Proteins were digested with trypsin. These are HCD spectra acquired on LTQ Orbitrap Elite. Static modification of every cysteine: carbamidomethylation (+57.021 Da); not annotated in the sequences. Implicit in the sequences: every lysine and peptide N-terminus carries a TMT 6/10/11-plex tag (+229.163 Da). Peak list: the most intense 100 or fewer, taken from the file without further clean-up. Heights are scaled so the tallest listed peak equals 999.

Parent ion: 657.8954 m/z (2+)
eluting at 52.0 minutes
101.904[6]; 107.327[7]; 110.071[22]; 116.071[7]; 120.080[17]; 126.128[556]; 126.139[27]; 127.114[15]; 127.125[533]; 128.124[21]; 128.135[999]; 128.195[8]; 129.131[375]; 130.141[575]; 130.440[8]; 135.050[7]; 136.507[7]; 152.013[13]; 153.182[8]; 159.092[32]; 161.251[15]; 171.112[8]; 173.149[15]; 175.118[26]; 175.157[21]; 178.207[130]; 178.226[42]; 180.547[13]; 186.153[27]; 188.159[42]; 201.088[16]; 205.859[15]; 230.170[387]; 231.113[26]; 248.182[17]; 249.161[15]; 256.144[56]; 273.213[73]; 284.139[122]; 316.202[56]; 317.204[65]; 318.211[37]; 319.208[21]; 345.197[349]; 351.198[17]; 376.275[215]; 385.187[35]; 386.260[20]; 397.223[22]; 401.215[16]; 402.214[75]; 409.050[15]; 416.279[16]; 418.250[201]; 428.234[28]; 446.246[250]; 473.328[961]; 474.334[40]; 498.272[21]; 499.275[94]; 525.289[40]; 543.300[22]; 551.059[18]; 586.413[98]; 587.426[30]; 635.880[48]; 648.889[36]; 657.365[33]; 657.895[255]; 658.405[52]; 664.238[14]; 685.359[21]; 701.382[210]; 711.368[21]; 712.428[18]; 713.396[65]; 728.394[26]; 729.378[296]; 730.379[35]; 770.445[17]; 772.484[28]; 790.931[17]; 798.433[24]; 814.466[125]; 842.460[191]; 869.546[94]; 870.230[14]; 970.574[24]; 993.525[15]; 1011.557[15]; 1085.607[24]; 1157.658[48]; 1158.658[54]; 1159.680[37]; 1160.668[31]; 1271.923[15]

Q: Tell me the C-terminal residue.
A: Lysine (K).

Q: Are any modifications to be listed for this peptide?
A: No.

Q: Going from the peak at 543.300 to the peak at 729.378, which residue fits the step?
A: The match is tryptophan (W): gap 186.078, residue mass 186.079.

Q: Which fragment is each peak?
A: 376.275 is y(1), 473.328 is y(2), 586.413 is y(3), 772.484 is y(4), 869.546 is y(5), 345.197 is b(1), 446.246 is b(2), 543.300 is b(3), 729.378 is b(4), 842.460 is b(5), 428.234 is b(2)-H2O, 525.289 is b(3)-H2O, 711.368 is b(4)-H2O, 317.204 is a(1), 418.250 is a(2), 701.382 is a(4), 814.466 is a(5), 648.889 is precursor-H2O(2+), 657.895 is precursor(2+), 256.144 is PW-CO internal, 284.139 is PW internal, 385.187 is TPW internal, 397.223 is PWL internal, 498.272 is TPWL internal, 159.092 is immonium W, 230.170 is intact tag, 126.128 is reporter, 127.125 is reporter, 128.124 is reporter, 128.135 is reporter, 129.131 is reporter, 130.141 is reporter, 474.334 is y(2) iso1, 730.379 is b(4) iso1

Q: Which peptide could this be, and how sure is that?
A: DTPWLPK
Confidence: very strong

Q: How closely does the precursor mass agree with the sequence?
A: Calculation gives m/z 657.8947, hence an error of +1.0 ppm.

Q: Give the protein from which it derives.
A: Protein-arginine deiminase type-2 (Padi2, Q08642), residues 166 to 172.